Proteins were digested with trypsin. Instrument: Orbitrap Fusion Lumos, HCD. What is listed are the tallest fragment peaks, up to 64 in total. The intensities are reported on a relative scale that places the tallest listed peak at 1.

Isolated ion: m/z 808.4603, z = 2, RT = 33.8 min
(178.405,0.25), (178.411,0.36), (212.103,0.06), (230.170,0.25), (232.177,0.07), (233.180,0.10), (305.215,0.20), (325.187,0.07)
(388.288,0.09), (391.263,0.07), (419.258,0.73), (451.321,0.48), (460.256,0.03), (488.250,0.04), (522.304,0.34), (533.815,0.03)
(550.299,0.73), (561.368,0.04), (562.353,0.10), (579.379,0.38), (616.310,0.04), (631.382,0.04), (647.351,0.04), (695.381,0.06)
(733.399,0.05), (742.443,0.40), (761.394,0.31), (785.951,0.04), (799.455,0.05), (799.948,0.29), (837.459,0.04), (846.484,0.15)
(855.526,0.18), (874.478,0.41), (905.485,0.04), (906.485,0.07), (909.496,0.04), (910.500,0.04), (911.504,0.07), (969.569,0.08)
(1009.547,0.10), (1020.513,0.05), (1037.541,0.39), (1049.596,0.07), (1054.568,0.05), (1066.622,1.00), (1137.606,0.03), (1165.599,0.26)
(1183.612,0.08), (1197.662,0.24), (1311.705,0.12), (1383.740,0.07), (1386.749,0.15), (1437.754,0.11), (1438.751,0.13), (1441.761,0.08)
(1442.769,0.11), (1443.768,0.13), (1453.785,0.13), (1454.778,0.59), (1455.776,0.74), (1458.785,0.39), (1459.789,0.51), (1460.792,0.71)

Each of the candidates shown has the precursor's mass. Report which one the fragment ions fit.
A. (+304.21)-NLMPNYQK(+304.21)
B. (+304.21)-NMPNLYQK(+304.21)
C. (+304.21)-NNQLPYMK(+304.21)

B
Matched b and y ions stand at 8 for A, 15 for B and 4 for C.

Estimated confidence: very strong, 99%
Ion assignments:
1066.622 y6
550.299 b2
419.258 b1
451.321 y1
874.478 b5
742.443 y3
1037.541 b6
579.379 y2
522.304 a2
761.394 b4
799.948 precursor-17^2
1165.599 b7
1197.662 y7
305.215 cleaved tag
855.526 y4
846.484 a5
1009.547 a6
562.353 y2-17
969.569 y5
325.187 internal PNL
1049.596 y6-17
391.263 a1
212.103 internal PN
1020.513 b6-17
733.399 a4
799.455 precursor-18^2
616.310 internal PNLYQ
561.368 y2-18
647.351 b3
488.250 internal PNLY
1137.606 a7
533.815 y6^2